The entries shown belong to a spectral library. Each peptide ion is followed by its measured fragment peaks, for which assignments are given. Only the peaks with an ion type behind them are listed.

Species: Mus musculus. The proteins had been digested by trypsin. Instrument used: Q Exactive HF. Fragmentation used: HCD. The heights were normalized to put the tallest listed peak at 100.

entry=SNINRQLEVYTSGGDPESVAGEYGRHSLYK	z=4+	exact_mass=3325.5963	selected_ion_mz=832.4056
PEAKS
129.103,6 <y1-H2O>
136.076,57 <imm. Y>
147.113,9 <y1>
202.082,28 <b2>
237.122,6 <YT-CO internal>
265.117,7 <YT internal>
310.175,6 <y2>
317.108,6 <SGGD internal>
413.730,6 <b7++>
469.741,7 <b8-NH3++>
478.252,19 <b8++>
519.277,6 <b9-NH3++>
527.784,12 <b9++>
713.376,9 <b6>
733.874,8 <y13++>
826.453,11 <b7>
827.909,7 <precursor-H2O++++>
828.165,9 <precursor-H2O++++ isotope>
828.418,9 <precursor-H2O++++ 2nd isotope>
837.916,8 <y15-H2O++>
838.414,11 <y15-NH3++>
846.920,100 <y15++>
904.440,10 <y16++>
932.948,15 <y17++>
955.494,55 <b8>
961.455,43 <y18++>
1004.970,52 <y19++>
1023.533,6 <y8>
1042.524,14 <y28+++>
1046.489,8 <y20-H2O++>
1054.563,54 <b9>
1128.031,6 <y21-H2O++>
1128.517,7 <y21-NH3++>
1137.033,17 <y21++>
1209.603,9 <y10>
1217.628,14 <b10>
1280.638,10 <y11>
Posterior probability: 0.99

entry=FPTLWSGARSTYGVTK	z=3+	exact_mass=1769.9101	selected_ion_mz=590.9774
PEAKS
120.081,100 <imm. F>
129.102,29 <y1-H2O>
130.087,16 <y1-NH3>
136.076,7 <imm. Y>
147.113,34 <y1>
159.092,24 <imm. W>
171.112,19 <PT-CO internal>
181.097,15 <PT-H2O internal>
187.144,24 <TL-CO internal>
197.129,6 <TL-H2O internal>
199.107,22 <PT internal>
215.139,8 <TL internal>
217.133,34 <a2>
230.150,11 <y2-H2O>
245.129,20 <b2>
248.160,52 <y2>
272.174,3 <LW-CO internal>
294.181,14 <PTL-H2O internal>
300.171,4 <LW internal>
312.192,7 <PTL internal>
328.166,7 <b3-H2O>
346.174,9 <b3>
404.251,7 <y4>
520.279,7 <y10++>
541.954,50 <y15+++>
563.797,27 <y11++>
567.310,4 <y5>
585.302,3 <precursor-NH3+++>
647.831,5 <y12-H2O++>
648.324,7 <y12-NH3++>
656.834,74 <y12++>
704.370,5 <y13-H2O++>
713.376,74 <y13++>
754.895,10 <y14-H2O++>
763.901,97 <y14++>
803.422,5 <y15-H2O++>
812.426,36 <y15++>
1039.546,7 <y10>
1126.585,14 <y11>
1312.675,9 <y12>
Posterior probability: 0.99

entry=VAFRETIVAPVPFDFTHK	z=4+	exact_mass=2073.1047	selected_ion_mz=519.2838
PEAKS
110.072,7 <imm. H>
120.081,62 <imm. F>
129.102,8 <y1-H2O>
130.086,5 <y1-NH3>
141.103,6 <AP-CO internal>
143.118,25 <a2>
147.113,11 <y1>
169.097,14 <AP internal>
169.133,47 <PV-CO internal>
171.112,14 <b2>
197.129,20 <PV internal>
217.133,14 <PF-CO internal>
245.129,7 <PF internal>
266.161,9 <y2-H2O>
268.166,9 <VAP internal>
284.172,16 <y2>
360.155,10 <PFD internal>
385.220,8 <y3>
409.234,9 <b7++>
437.218,6 <y7-H2O++>
446.221,49 <y7++>
458.765,7 <b8++>
494.285,7 <b9++>
532.289,11 <y4>
544.281,5 <y9++>
647.313,19 <y5>
676.374,5 <a6>
686.355,13 <b6-H2O>
704.372,25 <b6>
745.329,7 <PFDFTH internal>
789.456,12 <a7>
794.379,17 <y6>
817.455,63 <b7>
873.428,10 <y7-H2O>
891.435,100 <y7>
916.524,18 <b8>
987.561,23 <b9>
Posterior probability: 0.99